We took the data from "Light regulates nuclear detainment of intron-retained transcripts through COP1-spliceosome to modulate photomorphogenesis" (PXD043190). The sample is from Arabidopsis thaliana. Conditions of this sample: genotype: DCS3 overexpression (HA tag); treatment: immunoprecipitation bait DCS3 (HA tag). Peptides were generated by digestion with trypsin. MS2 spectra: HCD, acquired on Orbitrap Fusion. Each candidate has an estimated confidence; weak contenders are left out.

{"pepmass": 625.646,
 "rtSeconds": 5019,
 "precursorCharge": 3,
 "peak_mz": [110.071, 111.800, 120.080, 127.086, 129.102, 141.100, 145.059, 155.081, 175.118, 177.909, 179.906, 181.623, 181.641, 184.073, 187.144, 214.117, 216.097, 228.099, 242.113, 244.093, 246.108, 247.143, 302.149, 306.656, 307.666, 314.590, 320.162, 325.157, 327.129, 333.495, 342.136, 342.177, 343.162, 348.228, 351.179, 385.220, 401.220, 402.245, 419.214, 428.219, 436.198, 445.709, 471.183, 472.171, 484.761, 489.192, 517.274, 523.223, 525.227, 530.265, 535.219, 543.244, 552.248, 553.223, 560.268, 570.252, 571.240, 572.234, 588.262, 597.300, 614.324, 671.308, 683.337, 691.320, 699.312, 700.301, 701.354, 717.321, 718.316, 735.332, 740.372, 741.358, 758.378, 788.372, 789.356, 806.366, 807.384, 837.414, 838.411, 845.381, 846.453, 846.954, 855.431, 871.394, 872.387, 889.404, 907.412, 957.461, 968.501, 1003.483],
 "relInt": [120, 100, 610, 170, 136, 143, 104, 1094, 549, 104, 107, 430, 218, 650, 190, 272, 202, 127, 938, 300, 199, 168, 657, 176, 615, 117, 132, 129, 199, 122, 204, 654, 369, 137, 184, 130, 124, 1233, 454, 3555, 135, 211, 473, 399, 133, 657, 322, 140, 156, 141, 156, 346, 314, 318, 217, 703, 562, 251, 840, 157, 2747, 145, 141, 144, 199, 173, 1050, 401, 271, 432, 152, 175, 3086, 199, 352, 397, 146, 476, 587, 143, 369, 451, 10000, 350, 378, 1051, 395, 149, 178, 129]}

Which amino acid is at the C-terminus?
R, that is, arginine.

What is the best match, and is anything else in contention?
SGTNEVFATLPGSPDNIR
Match probability: 99%
Could also be: nothing close

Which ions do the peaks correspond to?
120.080: immonium F
127.086: int PG-CO
145.059: b2
155.081: int PG
175.118: y1
216.097: int TN
228.099: b3-H2O
242.113: int PGS
244.093: int NE
246.108: b3
247.143: int VF
302.149: int FAT-H2O
307.666: y5++
320.162: int FAT
327.129: int PDN
342.136: b4-H2O
342.177: y6-H2O++
343.162: int NEV
351.179: y6++
385.220: y3-NH3
402.245: y3
419.214: y8-H2O++
428.219: y8++
471.183: b5-H2O
472.171: b5-NH3
484.761: y9++
489.192: b5
517.274: y4
560.268: a6
570.252: b6-H2O
571.240: b6-NH3
588.262: b6
597.300: y5-NH3
614.324: y5
701.354: y6
717.321: b7-H2O
735.332: b7
740.372: y7-H2O
741.358: y7-NH3
758.378: y7
806.366: b8
837.414: y8-H2O
838.411: y8-NH3
855.431: y8
889.404: b9-H2O
907.412: b9

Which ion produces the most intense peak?
The ion observed at m/z 855.431 is y8. It represents the last 8 residues (PGSPDNIR), charge 1+.